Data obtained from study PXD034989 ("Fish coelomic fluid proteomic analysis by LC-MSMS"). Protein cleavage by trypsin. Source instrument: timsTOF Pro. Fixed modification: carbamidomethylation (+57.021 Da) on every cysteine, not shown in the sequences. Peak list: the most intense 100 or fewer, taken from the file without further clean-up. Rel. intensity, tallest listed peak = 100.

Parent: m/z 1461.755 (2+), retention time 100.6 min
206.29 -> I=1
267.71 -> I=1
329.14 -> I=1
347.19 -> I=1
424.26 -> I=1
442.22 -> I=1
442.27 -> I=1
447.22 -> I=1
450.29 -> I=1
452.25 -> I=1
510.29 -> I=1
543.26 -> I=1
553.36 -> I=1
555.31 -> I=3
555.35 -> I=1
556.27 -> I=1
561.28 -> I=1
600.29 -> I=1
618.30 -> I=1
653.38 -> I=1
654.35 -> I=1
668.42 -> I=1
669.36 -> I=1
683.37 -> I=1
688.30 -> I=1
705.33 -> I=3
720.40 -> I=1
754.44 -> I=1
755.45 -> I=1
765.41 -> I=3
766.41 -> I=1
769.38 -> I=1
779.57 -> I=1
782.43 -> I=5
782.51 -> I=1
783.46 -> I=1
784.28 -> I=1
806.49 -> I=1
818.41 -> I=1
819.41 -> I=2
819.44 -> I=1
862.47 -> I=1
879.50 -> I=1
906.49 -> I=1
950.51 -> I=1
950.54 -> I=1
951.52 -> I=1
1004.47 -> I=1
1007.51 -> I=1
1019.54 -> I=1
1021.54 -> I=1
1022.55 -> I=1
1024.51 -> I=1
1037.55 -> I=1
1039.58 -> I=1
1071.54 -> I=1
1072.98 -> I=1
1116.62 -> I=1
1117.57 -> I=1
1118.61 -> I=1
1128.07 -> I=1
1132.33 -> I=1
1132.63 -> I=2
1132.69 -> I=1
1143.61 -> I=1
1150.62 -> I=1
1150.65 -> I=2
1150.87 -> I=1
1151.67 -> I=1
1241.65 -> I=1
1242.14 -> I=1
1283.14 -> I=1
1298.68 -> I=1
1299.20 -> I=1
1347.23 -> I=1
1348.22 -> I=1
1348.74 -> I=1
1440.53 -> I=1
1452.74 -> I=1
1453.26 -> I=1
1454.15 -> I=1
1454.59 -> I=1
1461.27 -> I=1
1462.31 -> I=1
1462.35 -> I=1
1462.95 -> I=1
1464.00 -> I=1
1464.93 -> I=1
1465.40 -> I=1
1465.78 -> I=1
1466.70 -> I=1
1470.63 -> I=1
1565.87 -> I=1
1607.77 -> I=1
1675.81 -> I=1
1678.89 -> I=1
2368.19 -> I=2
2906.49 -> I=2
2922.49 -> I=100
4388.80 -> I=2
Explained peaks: precursor (2922.49); b7 (782.43); b5 (555.31); b7-NH3 (765.41); y6 (705.33); y21 (2368.19); b11-H2O (1132.63); b11 (1150.65); y5 (618.30); b6 (669.36); y7 (818.41); b4 (442.22); b3 (329.14); precursor-H2O 2+ (1452.74); y9 (1117.57); y8 (1004.47); y6-NH3 (688.30); y4 (561.28); a7 (754.44); b8 (879.50); b8-NH3 (862.47); b10-H2O (1019.54); a7 13C (755.45); y14 (1675.81); b9 (950.54); b10 (1037.55); b7-NH3 13C (766.41); y24 2+ (1347.23); y4-H2O (543.26); precursor-NH3 2+ (1453.26)
Top candidate: DNVLINLPASIPDSLDQLWLSGNNWK (confidence 90%)
Mods: none
Chemical formula: C132H204N34O41
Matched intensity: 84%
Bond coverage: 17 of 25